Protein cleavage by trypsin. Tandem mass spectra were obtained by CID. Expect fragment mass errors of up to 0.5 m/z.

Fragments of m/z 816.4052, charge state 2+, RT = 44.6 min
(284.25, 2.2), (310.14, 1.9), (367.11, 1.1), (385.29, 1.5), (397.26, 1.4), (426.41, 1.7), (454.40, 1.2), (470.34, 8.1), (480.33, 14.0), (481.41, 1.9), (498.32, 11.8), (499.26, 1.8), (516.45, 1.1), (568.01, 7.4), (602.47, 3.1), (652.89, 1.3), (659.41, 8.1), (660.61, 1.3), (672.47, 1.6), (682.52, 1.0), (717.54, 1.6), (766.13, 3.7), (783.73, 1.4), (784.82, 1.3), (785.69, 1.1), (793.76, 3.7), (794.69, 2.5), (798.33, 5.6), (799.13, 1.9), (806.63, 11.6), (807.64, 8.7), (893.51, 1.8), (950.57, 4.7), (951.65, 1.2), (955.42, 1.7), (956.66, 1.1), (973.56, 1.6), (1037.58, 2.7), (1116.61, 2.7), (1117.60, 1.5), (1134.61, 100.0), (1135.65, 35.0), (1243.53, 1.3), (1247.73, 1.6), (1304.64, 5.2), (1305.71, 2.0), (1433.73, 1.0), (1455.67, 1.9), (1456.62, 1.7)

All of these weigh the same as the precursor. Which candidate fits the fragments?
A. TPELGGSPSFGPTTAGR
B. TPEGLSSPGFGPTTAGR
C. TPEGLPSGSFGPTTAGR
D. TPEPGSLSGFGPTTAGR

C - TPEGLPSGSFGPTTAGR.

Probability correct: 99%
Identified fragments: 1134.61 is y12; 1135.65 is y12 isotope; 480.33 is b5-H2O; 498.32 is b5; 806.63 is y8; 470.34 is a5; 659.41 is y7; 568.01 is y12(2+); 1304.64 is y14; 950.57 is y10; 766.13 is y16(2+); 602.47 is y6; 1037.58 is y11; 1116.61 is y12-H2O; 1305.71 is y14 isotope; 481.41 is b5-H2O isotope; 499.26 is b5 isotope; 973.56 is b10; 951.65 is y10 isotope